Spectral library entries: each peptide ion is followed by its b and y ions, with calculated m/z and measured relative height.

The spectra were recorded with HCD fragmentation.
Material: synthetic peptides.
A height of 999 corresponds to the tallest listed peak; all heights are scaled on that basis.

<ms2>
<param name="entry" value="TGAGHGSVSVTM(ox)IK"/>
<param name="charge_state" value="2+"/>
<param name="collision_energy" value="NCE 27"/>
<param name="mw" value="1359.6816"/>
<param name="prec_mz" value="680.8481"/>
<mzs>1214.583 1131.583 1101.499 1074.561 954.464 937.502 880.481 853.416 793.449 754.348 694.380 667.316 630.324 601.814 568.247 566.295 551.253 537.784 508.280 481.215 477.736 424.194 407.232 287.135 260.197 159.076 147.113</mzs>
<intensities>200 90 300 50 140 999 250 190 170 120 260 180 190 320 150 500 150 719 190 200 70 599 100 40 220 80 270</intensities>
<label>"b13" "y11" "b12" "y10" "b11" "y9" "y8" "b10" "y7" "b9" "y6" "b8" "y13(2+)" "y12(2+)" "b7" "y11(2+)" "b12(2+)" "y10(2+)" "y4" "b6" "b11(2+)" "b5" "y3" "b4" "y2" "b2" "y1"</label>
</ms2>

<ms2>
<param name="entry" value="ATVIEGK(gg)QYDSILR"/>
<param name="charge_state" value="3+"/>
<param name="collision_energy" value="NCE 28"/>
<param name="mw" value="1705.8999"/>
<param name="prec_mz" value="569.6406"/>
<mzs>1322.670 1193.627 1136.606 941.505 894.468 818.439 813.446 767.915 766.409 718.381 710.359 661.839 603.346 597.317 568.807 514.287 488.319 401.287 385.245 288.203 272.160 175.119 173.092</mzs>
<intensities>90 230 40 20 460 60 30 529 659 999 30 529 460 579 200 20 340 80 80 130 110 140 300</intensities>
<label>"y10" "y9" "y8" "b8" "y7" "y13(2+)" "b7" "y12(2+)" "y6" "y11(2+)" "b12(2+)" "y10(2+)" "y5" "y9(2+)" "y8(2+)" "b5" "y4" "y3" "b4" "y2" "b3" "y1" "b2"</label>
</ms2>

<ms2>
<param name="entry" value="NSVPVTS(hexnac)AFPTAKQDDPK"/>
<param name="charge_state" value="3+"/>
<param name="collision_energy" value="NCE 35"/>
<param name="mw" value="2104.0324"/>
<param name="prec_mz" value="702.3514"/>
<mzs>1304.637 1217.616 1203.589 1146.579 999.511 952.486 902.458 801.410 730.373 602.278 573.793 500.259 359.193 301.151 244.166 202.082 147.113</mzs>
<intensities>100 70 10 190 569 20 20 320 70 50 20 70 20 460 999 440 130</intensities>
<label>"b11" "y11" "b10" "y10" "y9" "y16(2+)" "y8" "y7" "y6" "y5" "y10(2+)" "y9(2+)" "y3" "b3" "y2" "b2" "y1"</label>
</ms2>